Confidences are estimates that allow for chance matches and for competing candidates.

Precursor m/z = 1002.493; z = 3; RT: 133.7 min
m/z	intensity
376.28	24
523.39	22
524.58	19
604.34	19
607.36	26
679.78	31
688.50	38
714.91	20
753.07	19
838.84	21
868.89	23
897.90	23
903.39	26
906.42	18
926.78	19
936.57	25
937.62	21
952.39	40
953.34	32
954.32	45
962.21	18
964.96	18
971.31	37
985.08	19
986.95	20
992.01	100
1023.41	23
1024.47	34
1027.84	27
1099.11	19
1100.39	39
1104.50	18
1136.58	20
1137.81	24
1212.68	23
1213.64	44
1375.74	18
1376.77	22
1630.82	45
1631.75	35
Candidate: (tmt)-NQM(ox)ADFFIESSDPAAIANGEEFK(tmt)
Confidence: 90%
Mods: a TMT 6/10/11-plex tag on the N-terminus, oxidation on M3 and a TMT 6/10/11-plex tag on K23 | Formula: C127[13C]8H203N29[15N]2O44S | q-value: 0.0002 | Species: Paratrimastix pyriformis | Neutral mass: 3004.457 Da
Fragment matches: y1 (376.28), y2 (523.39), y7 (1023.41), y8 (1136.58), y9^2+ (604.34), y11 (1375.74), y11^2+ (688.50), y15^2+ (897.90), y16^2+ (954.32), b8 (1212.68), b10^2+ (714.91), b12 (1630.82), b16^2+ (992.01), b15-18^2+ (926.78), y6 or b6 (952.39), y17^2+ or b17^2+ (1027.84), b19-18^2+ or b19-17^2+ (1104.50), b12 isotope (1631.75)

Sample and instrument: The biological source of the sample is Paratrimastix pyriformis. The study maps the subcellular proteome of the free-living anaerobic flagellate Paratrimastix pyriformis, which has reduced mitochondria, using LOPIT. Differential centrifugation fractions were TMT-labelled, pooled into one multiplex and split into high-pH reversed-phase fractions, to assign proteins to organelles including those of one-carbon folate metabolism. Peptides were generated by digestion with trypsin. The fragmentation method was CID, and the measurements were made on Orbitrap Fusion. Fragment masses are of low resolution, good to about 0.5 m/z.